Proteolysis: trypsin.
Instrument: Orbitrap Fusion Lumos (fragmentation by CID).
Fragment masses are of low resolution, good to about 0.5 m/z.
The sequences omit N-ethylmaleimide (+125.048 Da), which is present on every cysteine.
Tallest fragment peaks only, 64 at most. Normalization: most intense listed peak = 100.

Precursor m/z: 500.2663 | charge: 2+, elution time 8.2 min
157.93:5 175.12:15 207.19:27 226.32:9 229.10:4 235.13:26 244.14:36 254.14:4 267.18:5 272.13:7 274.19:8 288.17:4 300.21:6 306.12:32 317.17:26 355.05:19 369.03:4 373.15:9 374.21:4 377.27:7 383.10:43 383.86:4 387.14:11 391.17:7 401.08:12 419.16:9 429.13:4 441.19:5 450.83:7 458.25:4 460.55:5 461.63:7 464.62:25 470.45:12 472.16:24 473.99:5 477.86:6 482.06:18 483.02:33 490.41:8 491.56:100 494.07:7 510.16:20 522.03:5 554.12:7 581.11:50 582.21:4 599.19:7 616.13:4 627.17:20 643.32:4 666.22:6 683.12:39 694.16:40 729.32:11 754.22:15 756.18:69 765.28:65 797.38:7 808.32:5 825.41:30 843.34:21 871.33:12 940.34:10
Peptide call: AYALAHEPK, 99%
PTMs: none | Molecular formula: C46H70N12O13 | Precursor mass error: -0.5 ppm | Intensity explained: 58% | Bonds covered: 7 of 8 | Observed mass: 998.518 Da | Order taken from the database: P8-K9
Interpreted peaks: 491.56 [precursor-H2O++]; 756.18 [b7]; 765.28 [y7]; 581.11 [y5]; 383.10 [y7++]; 694.16 [y6]; 244.14 [y2]; 306.12 [b3]; 235.13 [b2]; 464.62 [y8++]; 472.16 [b5-H2O]; 627.17 [b6]; 510.16 [y4]; 355.05 [y3-H2O]; 401.08 [b4-H2O]; 373.15 [y3]; 419.16 [b4]; 391.17 [a4]; 599.19 [a6]; 582.21 [y5 M+1]; 288.17 [b3-H2O]